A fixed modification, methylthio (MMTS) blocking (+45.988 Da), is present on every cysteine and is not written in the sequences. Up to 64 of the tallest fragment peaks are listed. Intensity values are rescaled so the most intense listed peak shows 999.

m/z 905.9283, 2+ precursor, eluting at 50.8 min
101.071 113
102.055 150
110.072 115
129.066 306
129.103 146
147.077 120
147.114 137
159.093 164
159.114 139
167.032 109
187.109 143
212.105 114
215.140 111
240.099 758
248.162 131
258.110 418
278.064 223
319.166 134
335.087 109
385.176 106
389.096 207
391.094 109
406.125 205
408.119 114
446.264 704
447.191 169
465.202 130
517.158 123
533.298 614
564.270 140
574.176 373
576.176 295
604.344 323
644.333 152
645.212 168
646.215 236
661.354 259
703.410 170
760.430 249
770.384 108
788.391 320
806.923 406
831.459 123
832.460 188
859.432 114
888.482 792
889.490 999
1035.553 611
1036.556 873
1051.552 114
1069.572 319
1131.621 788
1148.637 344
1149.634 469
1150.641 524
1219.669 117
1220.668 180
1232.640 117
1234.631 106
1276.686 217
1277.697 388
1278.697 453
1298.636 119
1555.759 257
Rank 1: EQCQGALFGAVQSPTTK
Confidence: 99%
Modifications: only the fixed ones
Theoretical neutral mass: 1809.8390 Da
Intensity explained: 54%
Source protein: Homoisocitrate dehydrogenase, mitochondrial (LYS12, P40495)
Location: 86-102
Annotated peaks: y1 at 147.114 | y2 at 248.162 | y4 at 446.264 | y5 at 533.298 | y6 at 661.354 | y7 at 760.430 | y8 at 831.459 | y9 at 888.482 | y10 at 1035.553 | y11 at 1148.637 | y12 at 1219.669 | y13 at 1276.686 | b2 at 258.110 | y1-H2O at 129.103 | y6-NH3 at 644.333 | y11-NH3 at 1131.621 | b2-H2O at 240.099 | b3-H2O at 389.096 | b4-H2O at 517.158 | b5-H2O at 574.176 | b6-H2O at 645.212 | a1 at 102.055 | int. GA at 129.066 | int. QC at 278.064 | int. CQG at 335.087 | int. QCQ at 406.125 | imm. Q at 101.071 | y11 M+1 at 1149.634 | y11 M+2 at 1150.641

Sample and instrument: The sample is from Saccharomyces cerevisiae. Sample conditions: material: mitochondria; method: Orbitrap Exploris 480, DDA positive mode. The enzyme used for digestion was trypsin.